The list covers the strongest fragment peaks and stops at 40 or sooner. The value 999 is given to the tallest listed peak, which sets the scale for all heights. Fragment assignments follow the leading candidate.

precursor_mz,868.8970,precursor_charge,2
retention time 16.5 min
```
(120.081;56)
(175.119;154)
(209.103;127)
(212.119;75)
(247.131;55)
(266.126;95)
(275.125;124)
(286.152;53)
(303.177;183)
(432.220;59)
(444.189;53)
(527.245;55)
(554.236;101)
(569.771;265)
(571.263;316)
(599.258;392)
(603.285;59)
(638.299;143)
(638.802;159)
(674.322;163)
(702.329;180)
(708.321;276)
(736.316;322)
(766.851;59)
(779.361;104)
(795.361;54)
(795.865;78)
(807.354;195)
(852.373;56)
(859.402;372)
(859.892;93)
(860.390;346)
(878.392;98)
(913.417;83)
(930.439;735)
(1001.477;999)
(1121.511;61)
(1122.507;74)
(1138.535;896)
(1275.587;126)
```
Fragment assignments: y1 +R at 175.12 | y3 +AG at 303.18 | y4 +E at 432.22 | y6 +GN at 603.29 | y7 +A at 674.32 | y9 +GQ at 859.40 | y10 +A at 930.44 | y11 +A at 1001.48 | y12 +H at 1138.54 | y12^2 at 569.77 | y13 +H at 1275.59 | y13^2 at 638.30 | y15^2 +GA at 702.33 | y16^2 +Q[Deamidated] at 766.85 | y17^2 +G at 795.36 | b6 at 599.26 | b7 +H at 736.32 | b8 +A at 807.35 | b9 +A at 878.39 | y3-NH3 at 286.15 | y10-NH3 at 913.42 | y12-NH3 at 1121.51 | b5-H2O at 444.19 | a6 at 571.26 | a7 at 708.32 | a8 at 779.36 | parent-H2O^2 at 859.89 | parent-NH3^2 at 860.39 | internal AH at 209.10 | internal HH-CO at 247.13 | internal GAH at 266.13 | internal HH at 275.13 | imm. F at 120.08 | y13^2 iso1 at 638.80 | y17^2 iso1 at 795.87 | y12-NH3 iso1 at 1122.51
Candidates: {"FGQ[Deamidated]GAHHAAGQAGNEAGR": "99%"}
PTMs: deamidation on Q3 | Calculated monoisotopic mass: 1735.7775 Da | Precursor mass error: +1.1 ppm | Intensity explained: 96% | Backbone bonds with an ion: 13 of 17 | Protein match: Suprabasin (SBSN, Q6UWP8) | Species: Homo sapiens | Measured neutral mass: 1735.779 Da | Stretches of unproven order: G4-A5, G10-Q11, G13-N14, A16-G17

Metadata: The origin of the sample is Homo sapiens. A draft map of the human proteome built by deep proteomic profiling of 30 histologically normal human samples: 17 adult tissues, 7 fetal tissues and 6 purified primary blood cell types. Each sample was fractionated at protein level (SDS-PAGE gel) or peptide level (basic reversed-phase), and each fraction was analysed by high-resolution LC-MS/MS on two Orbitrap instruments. Conditions of this sample: clinical group: histologically normal; time: adult; material: esophagus; extract: basic reversed-phase peptide fractionation; method: basic reversed-phase fractionation, LTQ Orbitrap Elite; fraction: 12. Protease for the digest: trypsin. Tandem mass spectra were obtained by HCD.